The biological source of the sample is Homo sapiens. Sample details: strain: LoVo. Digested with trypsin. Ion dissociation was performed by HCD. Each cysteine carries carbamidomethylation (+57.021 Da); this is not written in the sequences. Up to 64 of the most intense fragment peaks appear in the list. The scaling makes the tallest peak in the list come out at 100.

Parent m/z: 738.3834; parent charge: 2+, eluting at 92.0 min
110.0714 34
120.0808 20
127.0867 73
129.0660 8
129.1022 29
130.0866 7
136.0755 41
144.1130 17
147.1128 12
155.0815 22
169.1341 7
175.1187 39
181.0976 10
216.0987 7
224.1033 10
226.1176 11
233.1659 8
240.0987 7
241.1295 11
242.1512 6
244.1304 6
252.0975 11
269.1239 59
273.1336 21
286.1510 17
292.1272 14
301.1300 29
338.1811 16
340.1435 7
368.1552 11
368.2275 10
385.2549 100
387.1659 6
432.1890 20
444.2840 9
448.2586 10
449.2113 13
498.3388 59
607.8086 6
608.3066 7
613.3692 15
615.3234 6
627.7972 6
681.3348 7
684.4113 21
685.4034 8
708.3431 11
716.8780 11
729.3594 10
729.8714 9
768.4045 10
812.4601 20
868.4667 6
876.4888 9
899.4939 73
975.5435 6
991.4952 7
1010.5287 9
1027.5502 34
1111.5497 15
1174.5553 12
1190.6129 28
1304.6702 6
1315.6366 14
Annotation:
136.08	Y immonium
144.11	a1
175.12	y1
216.10	QS internal
269.12	b2-NH3
286.15	b2
292.13	YQ internal
368.23	y3-NH3
385.25	y3
432.19	b3-NH3
449.21	b3
498.34	y4
613.37	y5
729.87	precursor-NH3²⁺
812.46	y7
899.49	y8
1010.53	y9-NH3
1027.55	y9
1190.61	y10
Likeliest peptide: [Carbamyl]-KNYQSQADIPIR
Confidence in the match: near certain
Competing matches: nothing close
Modified residues: carbamylation on the N-terminus | Calculated monoisotopic mass: 1474.7528 Da | Bond coverage: 8 of 11 | From protein: Zinc finger protein 638 (ZNF638, Q14966) | Taxon: Homo sapiens | Neutral mass: 1474.752 Da | Order not fixed by the main ion series: K1-N2, Q6-A7, P10-I11